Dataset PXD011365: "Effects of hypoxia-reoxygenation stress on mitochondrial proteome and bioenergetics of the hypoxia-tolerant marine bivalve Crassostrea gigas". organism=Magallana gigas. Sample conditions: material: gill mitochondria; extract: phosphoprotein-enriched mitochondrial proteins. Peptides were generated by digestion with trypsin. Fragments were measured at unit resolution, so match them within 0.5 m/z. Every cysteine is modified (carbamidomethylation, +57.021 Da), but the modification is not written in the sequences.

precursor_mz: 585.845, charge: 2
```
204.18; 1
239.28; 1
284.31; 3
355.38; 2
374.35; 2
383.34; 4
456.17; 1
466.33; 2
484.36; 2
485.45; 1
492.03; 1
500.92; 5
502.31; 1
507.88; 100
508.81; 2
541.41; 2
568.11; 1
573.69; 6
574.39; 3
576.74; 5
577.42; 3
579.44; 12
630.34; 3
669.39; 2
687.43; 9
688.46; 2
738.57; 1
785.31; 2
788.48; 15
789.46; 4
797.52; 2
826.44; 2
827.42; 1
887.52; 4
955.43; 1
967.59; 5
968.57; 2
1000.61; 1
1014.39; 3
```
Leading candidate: VALVTGGAQGLGK (very strong, 99%)
Mods: none
Bonds covered: 8 of 12
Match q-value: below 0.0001
Annotated peaks: 788.48 = y9, 687.43 = y8, 500.92 = y11(2+), 967.59 = b11, 887.52 = y10, 383.34 = b4, 789.46 = y9 13C, 630.34 = y7, 284.31 = b3, 466.33 = b5-H2O, 688.46 = y8 13C, 355.38 = a4, 797.52 = b9, 968.57 = b11 13C, 541.41 = b6, 502.31 = y5, 204.18 = y2